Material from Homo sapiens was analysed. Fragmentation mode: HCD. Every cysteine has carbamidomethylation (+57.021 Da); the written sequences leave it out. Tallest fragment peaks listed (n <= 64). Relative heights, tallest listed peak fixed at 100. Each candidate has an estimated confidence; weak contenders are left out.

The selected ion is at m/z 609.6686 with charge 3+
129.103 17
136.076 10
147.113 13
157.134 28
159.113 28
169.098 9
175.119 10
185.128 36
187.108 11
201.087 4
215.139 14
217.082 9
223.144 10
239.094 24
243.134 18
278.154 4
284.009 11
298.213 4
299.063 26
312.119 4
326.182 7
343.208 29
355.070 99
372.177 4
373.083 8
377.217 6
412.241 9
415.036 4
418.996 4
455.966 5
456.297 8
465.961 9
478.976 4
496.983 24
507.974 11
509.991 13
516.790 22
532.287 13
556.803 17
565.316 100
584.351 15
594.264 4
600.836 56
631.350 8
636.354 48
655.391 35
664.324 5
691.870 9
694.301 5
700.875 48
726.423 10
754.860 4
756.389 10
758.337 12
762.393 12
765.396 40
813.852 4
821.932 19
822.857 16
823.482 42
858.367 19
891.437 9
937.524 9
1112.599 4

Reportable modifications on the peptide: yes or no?
No.

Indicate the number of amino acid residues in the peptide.
17 residues.

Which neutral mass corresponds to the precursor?
Neutral mass: 1825.984 Da; formula: (m/z − 1.00728) × 3.

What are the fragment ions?
m/z 565.316: y10^2
m/z 600.836: y11^2
m/z 636.354: y12^2
m/z 700.875: y13^2
m/z 765.396: y14^2
m/z 185.128: b2
m/z 343.208: y3
m/z 157.134: a2
m/z 516.790: y9^2
m/z 821.932: y15^2
m/z 243.134: int(LE)
m/z 556.803: y10-NH3^2
m/z 215.139: int(LE-CO)
m/z 756.389: y14-H2O^2
m/z 175.119: y1
m/z 169.098: int(AP)
m/z 691.870: y13-H2O^2
m/z 326.182: y3-NH3
m/z 372.177: int(LEE)
m/z 201.087: int(EA)
m/z 1112.599: y10-NH3
m/z 298.213: b3

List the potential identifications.
* ALLEEAAPPAEVHRPAR (prob. 99%)